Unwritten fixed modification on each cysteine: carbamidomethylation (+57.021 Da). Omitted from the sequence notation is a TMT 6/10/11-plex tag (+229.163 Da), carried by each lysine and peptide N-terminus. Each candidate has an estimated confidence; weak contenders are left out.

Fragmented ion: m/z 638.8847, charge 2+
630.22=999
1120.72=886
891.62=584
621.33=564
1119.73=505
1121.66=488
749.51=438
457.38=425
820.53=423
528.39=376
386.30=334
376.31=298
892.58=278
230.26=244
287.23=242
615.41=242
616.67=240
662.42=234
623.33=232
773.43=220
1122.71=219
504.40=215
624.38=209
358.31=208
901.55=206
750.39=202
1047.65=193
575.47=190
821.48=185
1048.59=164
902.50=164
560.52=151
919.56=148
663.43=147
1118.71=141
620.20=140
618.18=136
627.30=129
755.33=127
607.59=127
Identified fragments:
376.31,y1
504.40,y2
575.47,y3
662.42,y4
749.51,y5
820.53,y6
891.62,y7
287.23,b1
386.30,b2
457.38,b3
528.39,b4
615.41,b5
773.43,b7
901.55,b8
358.31,a2 or y1-H2O
630.22,p-H2O^2+
750.39,y5 isotope
821.48,y6 isotope
892.58,y7 isotope
Top candidate: GVAASSAQK (prob. 0.99)
Modifications: only the fixed ones; Molecular formula: C49[13C]8H99N13[15N]2O17; Calculated monoisotopic mass: 1275.7552 Da; Matched intensity: 54%; Bonds covered: 8 of 8; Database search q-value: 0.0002; Protein's organism: Homo sapiens; Measured neutral mass: 1275.755 Da; Residues whose order the peaks leave open: none

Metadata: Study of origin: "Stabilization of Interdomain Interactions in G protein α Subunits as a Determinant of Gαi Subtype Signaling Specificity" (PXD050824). The sample analysed here came from Homo sapiens. Proteolysis: trypsin. Peptides were fragmented with CID and the spectra were recorded on Orbitrap Fusion. Fragment tolerance: 0.5 m/z.